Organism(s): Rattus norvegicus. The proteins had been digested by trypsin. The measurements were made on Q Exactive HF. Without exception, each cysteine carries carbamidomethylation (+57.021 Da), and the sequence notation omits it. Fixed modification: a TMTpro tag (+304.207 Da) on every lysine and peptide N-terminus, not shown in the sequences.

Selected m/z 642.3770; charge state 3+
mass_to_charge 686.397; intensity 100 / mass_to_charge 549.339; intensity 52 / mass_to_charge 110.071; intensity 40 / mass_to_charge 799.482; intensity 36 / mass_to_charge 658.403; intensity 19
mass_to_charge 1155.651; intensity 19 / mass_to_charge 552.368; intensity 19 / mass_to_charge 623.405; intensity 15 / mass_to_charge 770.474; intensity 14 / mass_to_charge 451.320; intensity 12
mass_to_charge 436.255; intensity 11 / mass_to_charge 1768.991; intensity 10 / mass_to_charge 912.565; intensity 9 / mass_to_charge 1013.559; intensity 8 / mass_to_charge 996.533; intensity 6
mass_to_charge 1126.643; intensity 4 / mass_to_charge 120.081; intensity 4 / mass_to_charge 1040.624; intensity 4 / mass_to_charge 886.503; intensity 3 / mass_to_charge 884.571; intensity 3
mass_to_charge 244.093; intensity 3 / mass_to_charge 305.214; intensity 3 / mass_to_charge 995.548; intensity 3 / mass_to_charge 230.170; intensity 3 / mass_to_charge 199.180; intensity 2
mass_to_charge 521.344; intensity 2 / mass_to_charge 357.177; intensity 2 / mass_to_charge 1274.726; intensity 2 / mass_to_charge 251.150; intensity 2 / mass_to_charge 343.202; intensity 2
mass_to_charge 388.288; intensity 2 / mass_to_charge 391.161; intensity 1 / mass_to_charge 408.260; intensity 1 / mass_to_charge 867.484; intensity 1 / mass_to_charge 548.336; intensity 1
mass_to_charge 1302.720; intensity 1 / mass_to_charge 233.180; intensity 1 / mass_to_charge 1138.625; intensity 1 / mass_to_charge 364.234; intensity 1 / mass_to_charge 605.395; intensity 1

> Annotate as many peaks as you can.
y1 451.320, y2 552.368, y3 623.405, y4 770.474, y6 1013.559, y7 1126.643, b1 436.255, b2 549.339, b3 686.397, b4 799.482, b5 912.565, b6 1040.624, b7 1155.651, b8 1302.720, y3-H2O 605.395, y5-H2O 867.484, y6-H2O 995.548, y6-NH3 996.533, b7-NH3 1138.625, a1 408.260, a2 521.344, a3 658.403, a5 884.571, a8 1274.726, int(QD) 244.093, int(LH) 251.150, int(IQD) 357.177, int(LHL) 364.234, int(QDF) 391.161, immonium H 110.071, immonium F 120.081, cleaved tag 305.214

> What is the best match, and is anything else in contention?
#1 MLHLIQDFATK, confident

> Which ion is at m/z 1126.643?
At m/z 1126.643: y7, corresponding to the last 7 residues (IQDFATK), charge 1+.

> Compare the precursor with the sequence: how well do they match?
Theoretical m/z = 642.3773, thus error = -0.5 ppm.